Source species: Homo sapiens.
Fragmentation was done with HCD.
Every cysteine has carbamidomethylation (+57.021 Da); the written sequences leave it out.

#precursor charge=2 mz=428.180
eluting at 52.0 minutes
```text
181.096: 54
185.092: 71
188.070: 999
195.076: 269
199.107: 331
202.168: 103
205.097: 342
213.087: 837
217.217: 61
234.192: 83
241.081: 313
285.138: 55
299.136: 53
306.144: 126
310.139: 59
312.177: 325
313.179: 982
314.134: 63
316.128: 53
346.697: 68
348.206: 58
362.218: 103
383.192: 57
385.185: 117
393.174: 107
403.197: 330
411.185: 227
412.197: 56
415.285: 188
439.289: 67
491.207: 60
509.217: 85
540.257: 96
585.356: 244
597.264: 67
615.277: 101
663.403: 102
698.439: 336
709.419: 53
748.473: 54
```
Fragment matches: y1+ +W (205.097), y2+ +T (306.144), y3+ +P (403.197), y5+ +PD (615.277), b2+ +(-17.03)-QE (241.081), y3-H2O+ (385.185), y5-H2O+ (597.264), a2+ (213.087), a3+ (310.139), int(DPT) (314.134), int(PDPT) (411.185)
Proposed peptides:
1. (-17.03)-QEPDPTW, 99%
Modifications: cyclisation to pyroglutamate on the N-terminus
Calculated mass: 854.3446 Da
Backbone bonds with an ion: 4 of 6
Protein: General transcription factor II-I (GTF2I, P78347)
Location: 992-998
Precursor neutral mass: 854.345 Da
Order taken from the database: Q1-E2, P3-D4